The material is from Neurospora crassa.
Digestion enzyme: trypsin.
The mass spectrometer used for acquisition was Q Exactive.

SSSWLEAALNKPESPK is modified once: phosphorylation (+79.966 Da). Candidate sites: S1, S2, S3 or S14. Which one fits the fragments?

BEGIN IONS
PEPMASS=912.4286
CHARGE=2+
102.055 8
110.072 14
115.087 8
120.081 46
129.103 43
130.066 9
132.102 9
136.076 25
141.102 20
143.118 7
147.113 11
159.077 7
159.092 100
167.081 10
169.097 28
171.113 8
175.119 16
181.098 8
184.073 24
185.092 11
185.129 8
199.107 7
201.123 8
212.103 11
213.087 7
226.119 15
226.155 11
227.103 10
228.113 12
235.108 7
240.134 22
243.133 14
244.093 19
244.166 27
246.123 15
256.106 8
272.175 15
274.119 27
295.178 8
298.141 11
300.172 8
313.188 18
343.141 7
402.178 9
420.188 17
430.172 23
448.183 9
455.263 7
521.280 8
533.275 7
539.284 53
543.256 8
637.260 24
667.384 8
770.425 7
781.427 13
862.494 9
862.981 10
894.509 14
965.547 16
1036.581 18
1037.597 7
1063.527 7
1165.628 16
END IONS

Putting the modification on S14 matches b(4) at 448.183, y(5) at 637.260 and y(9) at 1063.527; putting it on S3 does not. Placement on S14 fits b(4) at 448.183, y(5) at 637.260 and y(9) at 1063.527; placement on S2 does not. The modification must be on S14, not on S1, to fit b(4) at 448.183, y(5) at 637.260 and y(9) at 1063.527. The site turns out to be S14: SSSWLEAALNKPES(ph)PK.

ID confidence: 99%
Assigned peaks:
102.055  E immonium
129.103  y(1)-H2O
147.113  y(1)
159.092  W immonium
226.155  y(2)-H2O
244.093  b(3)-H2O
244.166  y(2)
313.188  y(3)-H3PO4
420.188  a(4)
430.172  b(4)-H2O
448.183  b(4)
539.284  y(5)-H3PO4
543.256  b(5)-H2O
637.260  y(5)
667.384  y(6)-H3PO4
781.427  y(7)-H3PO4
894.509  y(8)-H3PO4
965.547  y(9)-H3PO4
1036.581  y(10)-H3PO4
1063.527  y(9)
1165.628  y(11)-H3PO4